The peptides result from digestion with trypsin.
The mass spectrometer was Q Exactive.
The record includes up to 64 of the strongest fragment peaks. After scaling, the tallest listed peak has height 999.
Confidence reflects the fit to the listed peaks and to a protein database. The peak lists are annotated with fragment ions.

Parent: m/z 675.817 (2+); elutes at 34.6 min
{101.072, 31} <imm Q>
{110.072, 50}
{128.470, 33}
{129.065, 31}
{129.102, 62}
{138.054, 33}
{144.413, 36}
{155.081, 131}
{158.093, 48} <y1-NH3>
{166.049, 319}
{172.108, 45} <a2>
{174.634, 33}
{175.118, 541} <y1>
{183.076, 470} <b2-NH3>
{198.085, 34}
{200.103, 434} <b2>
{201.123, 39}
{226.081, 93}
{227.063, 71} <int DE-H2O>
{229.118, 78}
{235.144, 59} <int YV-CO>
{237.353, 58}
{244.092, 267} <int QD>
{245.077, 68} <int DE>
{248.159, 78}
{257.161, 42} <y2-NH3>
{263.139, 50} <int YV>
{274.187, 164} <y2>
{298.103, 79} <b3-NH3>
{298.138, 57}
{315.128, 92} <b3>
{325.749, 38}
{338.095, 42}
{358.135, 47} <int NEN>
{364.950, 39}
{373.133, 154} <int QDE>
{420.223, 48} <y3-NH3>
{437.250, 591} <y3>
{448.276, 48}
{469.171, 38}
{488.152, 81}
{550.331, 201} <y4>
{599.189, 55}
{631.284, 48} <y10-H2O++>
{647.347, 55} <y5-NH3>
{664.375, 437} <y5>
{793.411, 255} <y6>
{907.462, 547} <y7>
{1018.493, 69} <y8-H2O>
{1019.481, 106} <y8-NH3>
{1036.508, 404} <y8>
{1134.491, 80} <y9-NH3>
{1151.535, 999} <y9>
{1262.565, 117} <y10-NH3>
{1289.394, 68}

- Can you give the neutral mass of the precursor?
  A neutral mass of 1349.619 Da follows from (m/z − 1.00728) × 2.

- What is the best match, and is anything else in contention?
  {"AQDENENIYVR": "firm"}

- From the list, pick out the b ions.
  b2 and b3.

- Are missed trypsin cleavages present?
  No missed sites.